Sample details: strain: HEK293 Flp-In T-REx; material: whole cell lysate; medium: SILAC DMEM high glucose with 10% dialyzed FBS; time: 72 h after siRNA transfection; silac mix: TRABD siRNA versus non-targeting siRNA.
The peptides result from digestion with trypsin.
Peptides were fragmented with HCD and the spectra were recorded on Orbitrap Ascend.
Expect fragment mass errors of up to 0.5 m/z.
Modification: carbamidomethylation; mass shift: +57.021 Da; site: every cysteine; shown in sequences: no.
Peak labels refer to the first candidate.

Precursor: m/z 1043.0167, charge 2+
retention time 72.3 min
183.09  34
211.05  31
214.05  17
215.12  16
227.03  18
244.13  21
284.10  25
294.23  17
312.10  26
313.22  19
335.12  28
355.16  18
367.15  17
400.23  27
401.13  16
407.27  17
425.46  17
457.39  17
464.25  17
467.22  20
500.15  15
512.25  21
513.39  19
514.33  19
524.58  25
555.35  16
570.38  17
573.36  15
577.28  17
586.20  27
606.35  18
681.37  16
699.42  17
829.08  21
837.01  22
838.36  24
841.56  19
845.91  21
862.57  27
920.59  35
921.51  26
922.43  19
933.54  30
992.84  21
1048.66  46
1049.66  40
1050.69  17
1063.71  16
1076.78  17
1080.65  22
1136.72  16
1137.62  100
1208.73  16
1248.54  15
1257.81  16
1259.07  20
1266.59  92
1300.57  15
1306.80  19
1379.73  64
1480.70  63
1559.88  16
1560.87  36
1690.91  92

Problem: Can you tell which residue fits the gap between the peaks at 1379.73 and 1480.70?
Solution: The peaks are 100.97 apart, matching threonine (T) with residue mass 101.05.

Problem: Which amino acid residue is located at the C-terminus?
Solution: It is arginine (R).

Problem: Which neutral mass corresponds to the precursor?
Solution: It is 2084.019 Da, since (m/z − 1.00728) × 2 gives that value.

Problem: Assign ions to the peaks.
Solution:
mz,ion
313.22,y3
400.23,y4
586.20,y5
699.42,y6
862.57,y7
933.54,y8
1080.65,y9
1137.62,y10
1266.59,y11
1379.73,y12
1480.70,y13
1690.91,y15
845.91,y15^2
837.01,y15-H2O^2
214.05,b3-H2O
367.15,a4
464.25,a5
577.28,a6
681.37,y6-H2O or y12-H2O^2

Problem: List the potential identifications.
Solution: SSGYPLTIEGFAYLWSGAR[+10.0083] (confidence 99%)

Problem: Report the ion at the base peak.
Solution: Peak at m/z 1137.62, assigned y10: the last 10 residues (GFAYLWSGAR), charge 1+.

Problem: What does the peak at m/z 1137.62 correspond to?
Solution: At m/z 1137.62: y10, corresponding to the last 10 residues (GFAYLWSGAR), charge 1+.

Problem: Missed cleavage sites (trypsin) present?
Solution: There are none.

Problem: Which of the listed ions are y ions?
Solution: y3, y4, y5, y6, y7, y8, y9, y10, y11, y12, y13 and y15.